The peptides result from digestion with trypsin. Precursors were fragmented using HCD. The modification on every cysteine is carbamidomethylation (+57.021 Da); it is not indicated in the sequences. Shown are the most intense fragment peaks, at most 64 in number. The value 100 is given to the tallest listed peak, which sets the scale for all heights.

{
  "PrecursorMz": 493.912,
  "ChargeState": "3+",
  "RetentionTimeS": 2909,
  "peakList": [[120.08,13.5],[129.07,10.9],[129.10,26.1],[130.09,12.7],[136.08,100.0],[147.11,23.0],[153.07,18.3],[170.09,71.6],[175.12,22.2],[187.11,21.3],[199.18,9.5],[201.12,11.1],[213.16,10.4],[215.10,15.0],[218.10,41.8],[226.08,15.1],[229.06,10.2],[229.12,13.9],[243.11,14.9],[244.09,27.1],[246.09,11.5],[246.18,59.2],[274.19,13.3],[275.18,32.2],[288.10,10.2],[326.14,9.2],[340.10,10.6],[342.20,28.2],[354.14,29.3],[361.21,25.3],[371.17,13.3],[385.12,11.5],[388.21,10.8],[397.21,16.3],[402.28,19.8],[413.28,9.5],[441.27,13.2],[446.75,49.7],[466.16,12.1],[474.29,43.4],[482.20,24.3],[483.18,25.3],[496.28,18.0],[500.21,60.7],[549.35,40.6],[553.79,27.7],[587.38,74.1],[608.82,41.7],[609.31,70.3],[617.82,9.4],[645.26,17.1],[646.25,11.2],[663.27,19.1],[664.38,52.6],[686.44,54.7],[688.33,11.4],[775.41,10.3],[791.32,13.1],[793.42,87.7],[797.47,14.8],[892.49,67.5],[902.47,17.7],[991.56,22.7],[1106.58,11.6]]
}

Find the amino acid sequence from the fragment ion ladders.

For the precursor at m/z 493.912 in charge state 3+, the neutral mass is 1478.714 Da.

Take water plus a proton (19.018) as the start and read the y series from the C-terminus:
y1 175.12: +156.10 = R
y2 274.19: +99.07 = V
y3 402.28: +128.09 = K
y4 549.35: +147.07 = F
y5 664.38: +115.03 = D
y6 793.42: +129.04 = E
y7 892.49: +99.07 = V
y8 991.56: +99.07 = V
y9 1106.58: +115.02 = D
Delta mass, final y ion to intact peptide (MH+): 373.14 = an open gap

What the steps support is [373.14]DVVEDFKVR; they leave the rest open.

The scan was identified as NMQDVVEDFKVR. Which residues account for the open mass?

NMQ weighs 373.142, for the gap of 373.14.
Whole peptide: calculated 1478.719 Da, measured 1478.714.

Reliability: confident
Peak annotations: 175.12 (y1), 274.19 (y2), 402.28 (y3), 549.35 (y4), 275.18 (y4++), 664.38 (y5), 793.42 (y6), 397.21 (y6++), 892.49 (y7), 446.75 (y7++), 991.56 (y8), 496.28 (y8++), 1106.58 (y9), 553.79 (y9++), 617.82 (y10++), 246.09 (b2), 775.41 (y6-H2O), 388.21 (y6-H2O++), 608.82 (y10-H2O++), 609.31 (y10-NH3++), 229.06 (b2-NH3), 218.10 (a2), 187.11 (int. DV-CO), 201.12 (int. VE-CO), 215.10 (int. DV), 229.12 (int. VE), 244.09 (int. QD), 120.08 (imm F)